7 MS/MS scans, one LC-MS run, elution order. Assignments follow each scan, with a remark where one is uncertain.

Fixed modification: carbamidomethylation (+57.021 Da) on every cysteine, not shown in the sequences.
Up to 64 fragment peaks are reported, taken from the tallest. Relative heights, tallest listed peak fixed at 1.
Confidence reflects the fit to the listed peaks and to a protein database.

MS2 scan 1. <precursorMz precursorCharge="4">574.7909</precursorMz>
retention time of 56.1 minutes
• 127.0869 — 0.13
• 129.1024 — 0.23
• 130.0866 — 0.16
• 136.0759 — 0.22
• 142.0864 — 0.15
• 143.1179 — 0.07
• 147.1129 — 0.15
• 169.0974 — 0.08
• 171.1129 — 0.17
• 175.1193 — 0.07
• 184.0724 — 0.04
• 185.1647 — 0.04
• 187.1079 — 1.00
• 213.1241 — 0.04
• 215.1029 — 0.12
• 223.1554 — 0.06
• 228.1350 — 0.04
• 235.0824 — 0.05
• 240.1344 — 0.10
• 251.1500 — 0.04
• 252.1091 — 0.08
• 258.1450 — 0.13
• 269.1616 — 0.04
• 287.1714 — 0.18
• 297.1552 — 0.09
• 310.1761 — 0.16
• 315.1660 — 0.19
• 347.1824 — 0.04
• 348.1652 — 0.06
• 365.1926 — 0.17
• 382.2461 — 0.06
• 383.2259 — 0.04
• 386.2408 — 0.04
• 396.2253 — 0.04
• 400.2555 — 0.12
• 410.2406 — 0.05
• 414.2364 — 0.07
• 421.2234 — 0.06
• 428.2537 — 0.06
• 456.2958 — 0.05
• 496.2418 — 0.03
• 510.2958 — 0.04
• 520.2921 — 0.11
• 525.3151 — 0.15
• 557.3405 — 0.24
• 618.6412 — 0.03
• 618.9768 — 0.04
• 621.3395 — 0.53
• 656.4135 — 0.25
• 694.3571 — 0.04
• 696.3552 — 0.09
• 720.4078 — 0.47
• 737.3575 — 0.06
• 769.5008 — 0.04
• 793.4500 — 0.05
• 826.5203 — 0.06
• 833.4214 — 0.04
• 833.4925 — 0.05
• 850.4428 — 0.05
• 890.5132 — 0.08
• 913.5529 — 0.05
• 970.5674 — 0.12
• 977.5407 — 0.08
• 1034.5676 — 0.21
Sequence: N[+0.9840]VLNHIQKEEQQHGESIYK isolated at M+1 (likely, 80%)
Fragment assignments: y1 (147.1129) | y2 (310.1761) | y4 (510.2958) | y6 (696.3552) | y7 (833.4214) | y15+++ (618.6412) | y17+++ (694.3571) | b2 (215.1029) | y1-H2O (129.1024) | y1-NH3 (130.0866) | a2 (187.1079) | LNH internal (365.1926) | Imm-Y (136.0759) | y15+++ M+1 (618.9768)

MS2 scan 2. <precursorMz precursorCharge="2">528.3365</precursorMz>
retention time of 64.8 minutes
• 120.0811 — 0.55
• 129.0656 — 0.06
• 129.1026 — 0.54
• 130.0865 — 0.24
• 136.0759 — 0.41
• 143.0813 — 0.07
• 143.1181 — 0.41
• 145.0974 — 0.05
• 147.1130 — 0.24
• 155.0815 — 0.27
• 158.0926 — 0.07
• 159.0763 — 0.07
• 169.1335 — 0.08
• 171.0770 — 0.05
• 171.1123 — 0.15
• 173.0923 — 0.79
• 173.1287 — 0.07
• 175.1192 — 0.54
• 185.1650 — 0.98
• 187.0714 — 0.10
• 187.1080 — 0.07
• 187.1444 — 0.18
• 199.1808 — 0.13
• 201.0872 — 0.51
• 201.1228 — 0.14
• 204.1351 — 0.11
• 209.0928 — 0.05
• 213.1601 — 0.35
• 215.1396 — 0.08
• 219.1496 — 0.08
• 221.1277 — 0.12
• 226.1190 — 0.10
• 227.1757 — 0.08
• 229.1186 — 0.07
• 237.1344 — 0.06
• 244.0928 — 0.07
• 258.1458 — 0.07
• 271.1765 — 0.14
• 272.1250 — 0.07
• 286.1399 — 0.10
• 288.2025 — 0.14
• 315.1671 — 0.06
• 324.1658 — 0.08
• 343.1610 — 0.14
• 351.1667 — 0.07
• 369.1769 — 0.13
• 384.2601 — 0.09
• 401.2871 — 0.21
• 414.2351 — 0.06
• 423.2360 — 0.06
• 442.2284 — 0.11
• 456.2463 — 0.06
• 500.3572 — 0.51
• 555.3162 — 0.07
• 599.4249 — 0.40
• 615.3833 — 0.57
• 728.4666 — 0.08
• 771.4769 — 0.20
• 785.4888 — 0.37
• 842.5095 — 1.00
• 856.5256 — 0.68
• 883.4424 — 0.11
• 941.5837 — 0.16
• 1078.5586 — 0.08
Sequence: IVAGDVVIIR isolated at M+1 (near certain, 99%)
Monoisotopic mass: 1053.6546 Da | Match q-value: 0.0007
Fragment assignments: y1 (175.1192) | y2 (288.2025) | y3 (401.2871) | y4 (500.3572) | y5 (599.4249) | y7 (771.4769) | y8 (842.5095) | y9 (941.5837) | b2 (213.1601) | b5 (456.2463) | b6 (555.3162) | y1-NH3 (158.0926) | y2-NH3 (271.1765) | y3-NH3 (384.2601) | a2 (185.1650) | AGD internal (244.0928) | GDV internal (272.1250) | VAGD internal (343.1610)

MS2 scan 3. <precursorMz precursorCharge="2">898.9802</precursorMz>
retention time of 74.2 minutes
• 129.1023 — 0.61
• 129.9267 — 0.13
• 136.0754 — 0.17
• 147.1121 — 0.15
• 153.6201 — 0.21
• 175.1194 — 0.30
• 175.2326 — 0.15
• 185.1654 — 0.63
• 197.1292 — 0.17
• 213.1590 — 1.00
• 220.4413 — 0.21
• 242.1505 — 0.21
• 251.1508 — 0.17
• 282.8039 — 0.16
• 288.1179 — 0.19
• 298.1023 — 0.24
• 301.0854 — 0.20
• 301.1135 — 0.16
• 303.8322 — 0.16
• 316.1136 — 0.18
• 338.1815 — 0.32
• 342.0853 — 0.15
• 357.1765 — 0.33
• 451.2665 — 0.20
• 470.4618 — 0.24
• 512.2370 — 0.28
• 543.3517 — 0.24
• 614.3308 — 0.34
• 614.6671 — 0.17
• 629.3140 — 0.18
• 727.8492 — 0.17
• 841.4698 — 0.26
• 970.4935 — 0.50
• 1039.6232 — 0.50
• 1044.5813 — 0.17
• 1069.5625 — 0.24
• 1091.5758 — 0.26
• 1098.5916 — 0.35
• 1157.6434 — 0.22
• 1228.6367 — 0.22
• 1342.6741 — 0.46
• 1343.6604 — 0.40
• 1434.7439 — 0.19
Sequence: VLIQDEKENLYIYR isolated at M+1 (very likely, 95%)
Monoisotopic mass: 1794.9516 Da | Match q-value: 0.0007
Fragment assignments: y1 (175.1194) | y2 (338.1815) | y3 (451.2665) | y4 (614.3308) | y6 (841.4698) | y7 (970.4935) | y8 (1098.5916) | y10 (1342.6741) | b2 (213.1590) | b9 (1069.5625) | a2 (185.1654) | IQ internal (242.1505) | IQD internal (357.1765) | Imm-Y (136.0754)

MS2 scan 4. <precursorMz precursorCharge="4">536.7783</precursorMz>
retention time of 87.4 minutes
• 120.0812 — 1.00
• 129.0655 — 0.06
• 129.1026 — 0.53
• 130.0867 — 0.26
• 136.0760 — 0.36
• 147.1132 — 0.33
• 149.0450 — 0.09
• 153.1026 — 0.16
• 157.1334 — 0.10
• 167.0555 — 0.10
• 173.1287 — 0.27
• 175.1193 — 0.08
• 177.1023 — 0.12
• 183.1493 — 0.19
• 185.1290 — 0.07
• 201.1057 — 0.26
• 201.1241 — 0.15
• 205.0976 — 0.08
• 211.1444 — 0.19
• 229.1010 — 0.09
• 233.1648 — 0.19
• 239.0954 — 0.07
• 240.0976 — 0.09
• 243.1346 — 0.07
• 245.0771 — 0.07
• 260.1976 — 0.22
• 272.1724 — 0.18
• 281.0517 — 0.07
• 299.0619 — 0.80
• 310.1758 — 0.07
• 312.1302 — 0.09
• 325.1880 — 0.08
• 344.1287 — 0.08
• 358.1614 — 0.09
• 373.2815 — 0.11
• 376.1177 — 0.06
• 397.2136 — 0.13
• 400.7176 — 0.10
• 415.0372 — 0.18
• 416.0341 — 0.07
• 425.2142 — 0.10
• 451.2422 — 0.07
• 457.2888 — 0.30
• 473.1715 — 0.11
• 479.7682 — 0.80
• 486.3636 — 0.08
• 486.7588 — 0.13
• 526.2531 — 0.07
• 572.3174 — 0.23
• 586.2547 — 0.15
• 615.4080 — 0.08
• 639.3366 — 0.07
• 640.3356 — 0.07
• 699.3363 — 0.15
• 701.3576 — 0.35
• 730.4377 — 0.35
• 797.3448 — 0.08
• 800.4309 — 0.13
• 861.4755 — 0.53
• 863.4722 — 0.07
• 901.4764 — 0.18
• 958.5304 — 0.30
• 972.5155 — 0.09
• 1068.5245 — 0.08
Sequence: IFKEN[+0.9840]GYGFLATVEDGKPR isolated at M+2 (very likely, 90%)
Monoisotopic mass: 2141.0793 Da
Fragment assignments: y1 (175.1193) | y2 (272.1724) | y4 (457.2888) | y4+++ (153.1026) | y5 (572.3174) | y6 (701.3576) | y7 (800.4309) | y7++ (400.7176) | y8 (901.4764) | y8++ (451.2422) | y9 (972.5155) | y9++ (486.7588) | a2 (233.1648) | Imm-F (120.0812) | Imm-Y (136.0760)

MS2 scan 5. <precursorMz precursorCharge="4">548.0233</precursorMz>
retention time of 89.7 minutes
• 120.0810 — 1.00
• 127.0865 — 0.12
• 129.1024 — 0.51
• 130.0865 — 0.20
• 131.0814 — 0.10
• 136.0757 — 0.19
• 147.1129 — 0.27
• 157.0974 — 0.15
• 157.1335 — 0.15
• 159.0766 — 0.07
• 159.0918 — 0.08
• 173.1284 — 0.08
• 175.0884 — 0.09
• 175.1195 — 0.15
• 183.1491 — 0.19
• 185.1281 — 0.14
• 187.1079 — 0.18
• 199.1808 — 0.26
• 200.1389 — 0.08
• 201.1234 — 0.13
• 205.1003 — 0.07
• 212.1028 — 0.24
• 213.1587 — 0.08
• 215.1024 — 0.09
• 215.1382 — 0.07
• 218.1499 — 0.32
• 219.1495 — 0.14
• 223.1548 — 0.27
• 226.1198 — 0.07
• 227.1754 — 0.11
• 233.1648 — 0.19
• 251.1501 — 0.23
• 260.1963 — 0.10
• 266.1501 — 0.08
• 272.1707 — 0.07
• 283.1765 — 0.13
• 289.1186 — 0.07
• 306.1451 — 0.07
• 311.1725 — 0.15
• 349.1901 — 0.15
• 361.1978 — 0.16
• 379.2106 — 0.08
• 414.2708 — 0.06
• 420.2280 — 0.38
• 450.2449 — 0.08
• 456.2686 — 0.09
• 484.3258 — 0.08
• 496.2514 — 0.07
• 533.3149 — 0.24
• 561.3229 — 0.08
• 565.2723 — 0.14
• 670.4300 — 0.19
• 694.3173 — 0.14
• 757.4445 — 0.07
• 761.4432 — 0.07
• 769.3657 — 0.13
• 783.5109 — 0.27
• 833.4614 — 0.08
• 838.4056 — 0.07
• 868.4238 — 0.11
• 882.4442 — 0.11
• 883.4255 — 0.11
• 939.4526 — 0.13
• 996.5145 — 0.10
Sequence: HIQADEAGNKDFSELIAMAK isolated at M+1 (near certain, 98%)
Monoisotopic mass: 2187.0630 Da | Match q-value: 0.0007
Fragment assignments: y1 (147.1129) | y2 (218.1499) | y3 (349.1901) | y4 (420.2280) | y5 (533.3149) | b2 (251.1501) | b3 (379.2106) | b4 (450.2449) | b5 (565.2723) | b6 (694.3173) | y1-H2O (129.1024) | y1-NH3 (130.0865) | y2-H2O (200.1389) | y2-NH3 (201.1234) | b3-H2O (361.1978) | a2 (223.1548) | Imm-F (120.0810)

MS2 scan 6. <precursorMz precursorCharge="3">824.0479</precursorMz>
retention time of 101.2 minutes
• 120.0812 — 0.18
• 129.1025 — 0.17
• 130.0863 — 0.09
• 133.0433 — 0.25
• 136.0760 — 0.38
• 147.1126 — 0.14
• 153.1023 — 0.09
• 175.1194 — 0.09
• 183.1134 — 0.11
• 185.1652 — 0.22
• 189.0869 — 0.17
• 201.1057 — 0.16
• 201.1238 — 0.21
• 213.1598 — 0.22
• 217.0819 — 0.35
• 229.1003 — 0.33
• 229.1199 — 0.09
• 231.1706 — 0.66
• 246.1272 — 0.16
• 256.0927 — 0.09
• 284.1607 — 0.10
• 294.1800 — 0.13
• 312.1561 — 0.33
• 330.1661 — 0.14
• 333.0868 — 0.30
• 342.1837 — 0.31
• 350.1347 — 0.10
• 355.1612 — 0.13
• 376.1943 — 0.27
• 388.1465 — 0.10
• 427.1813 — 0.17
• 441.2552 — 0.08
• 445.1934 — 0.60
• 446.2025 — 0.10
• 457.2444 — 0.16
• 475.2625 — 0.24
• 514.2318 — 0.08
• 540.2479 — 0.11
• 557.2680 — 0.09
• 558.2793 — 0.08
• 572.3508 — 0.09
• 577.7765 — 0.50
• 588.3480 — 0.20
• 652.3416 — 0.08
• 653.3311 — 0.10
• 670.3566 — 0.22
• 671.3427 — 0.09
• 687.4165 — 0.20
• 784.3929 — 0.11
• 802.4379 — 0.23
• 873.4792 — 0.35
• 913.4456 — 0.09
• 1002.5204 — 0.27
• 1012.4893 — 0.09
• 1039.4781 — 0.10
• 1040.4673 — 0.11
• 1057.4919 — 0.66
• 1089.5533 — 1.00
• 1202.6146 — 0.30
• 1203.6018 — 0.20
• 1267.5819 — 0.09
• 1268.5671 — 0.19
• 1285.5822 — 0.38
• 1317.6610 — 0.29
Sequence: GDCIVTTEVGQHQMWAAQYFK isolated at M+1 (likely, 75%)
Fragment assignments: y1 (147.1126) | y2 (294.1800) | y3 (457.2444) | y7 (913.4456) | y17++ (1012.4893) | b3 (333.0868) | y1-H2O (129.1025) | y1-NH3 (130.0863) | y8-NH3++ (514.2318) | Imm-F (120.0812) | Imm-C(cam) (133.0433) | Imm-Y (136.0760)

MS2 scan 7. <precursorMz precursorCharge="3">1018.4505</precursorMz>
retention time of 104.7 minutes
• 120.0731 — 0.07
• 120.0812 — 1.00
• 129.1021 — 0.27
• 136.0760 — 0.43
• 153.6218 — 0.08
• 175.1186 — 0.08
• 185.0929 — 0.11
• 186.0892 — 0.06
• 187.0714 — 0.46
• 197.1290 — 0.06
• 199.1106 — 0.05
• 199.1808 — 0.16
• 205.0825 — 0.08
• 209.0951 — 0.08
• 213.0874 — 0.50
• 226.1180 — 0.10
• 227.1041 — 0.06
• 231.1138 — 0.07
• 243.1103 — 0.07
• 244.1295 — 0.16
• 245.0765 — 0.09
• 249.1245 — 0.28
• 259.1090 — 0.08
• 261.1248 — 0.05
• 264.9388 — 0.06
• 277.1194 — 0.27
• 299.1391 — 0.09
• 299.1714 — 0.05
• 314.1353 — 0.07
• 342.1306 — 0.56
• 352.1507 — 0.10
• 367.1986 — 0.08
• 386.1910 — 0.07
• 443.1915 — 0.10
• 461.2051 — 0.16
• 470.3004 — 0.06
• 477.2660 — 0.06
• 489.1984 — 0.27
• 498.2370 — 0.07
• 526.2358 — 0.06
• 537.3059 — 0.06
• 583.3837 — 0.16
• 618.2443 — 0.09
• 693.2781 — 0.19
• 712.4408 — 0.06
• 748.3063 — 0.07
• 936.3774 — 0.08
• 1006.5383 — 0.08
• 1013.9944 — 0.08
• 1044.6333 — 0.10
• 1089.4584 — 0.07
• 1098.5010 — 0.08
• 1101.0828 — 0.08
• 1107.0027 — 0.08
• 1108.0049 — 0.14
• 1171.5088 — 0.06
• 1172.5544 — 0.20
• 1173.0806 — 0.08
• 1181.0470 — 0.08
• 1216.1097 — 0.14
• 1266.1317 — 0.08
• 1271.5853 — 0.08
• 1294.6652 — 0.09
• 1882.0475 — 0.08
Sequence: LIDKLEDDDDVQNVYHNADFPDEFEG isolated at M+1 (very likely, 85%)
Monoisotopic mass: 3051.3258 Da | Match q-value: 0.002
Fragment assignments: y2 (205.0825) | y3 (352.1507) | y6 (693.2781) | b4 (470.3004) | b5 (583.3837) | b10 (1172.5544) | b11 (1271.5853) | b19++ (1107.0027) | y2-H2O (187.0714) | b19-NH3++ (1098.5010) | a2 (199.1808) | PDE internal (342.1306) | FPDE internal (489.1984) | PDEFE internal (618.2443) | Imm-F (120.0812) | Imm-Y (136.0760)

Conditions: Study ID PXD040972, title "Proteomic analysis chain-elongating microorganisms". Cell pellets lysed by bead beating in TEAB/NaDOC/B-PER, TCA precipitation, reduction, alkylation, trypsin digestion, HLB SPE; nanoLC C18 (EASY-nLC 1200) with Q Exactive Plus Orbitrap, DDA top 10, label-free quantification. The sample: organism: Clostridium kluyveri-dominated enrichment culture; material: cell pellet; medium: mineral medium. The sample was digested using trypsin. Precursors were fragmented using HCD.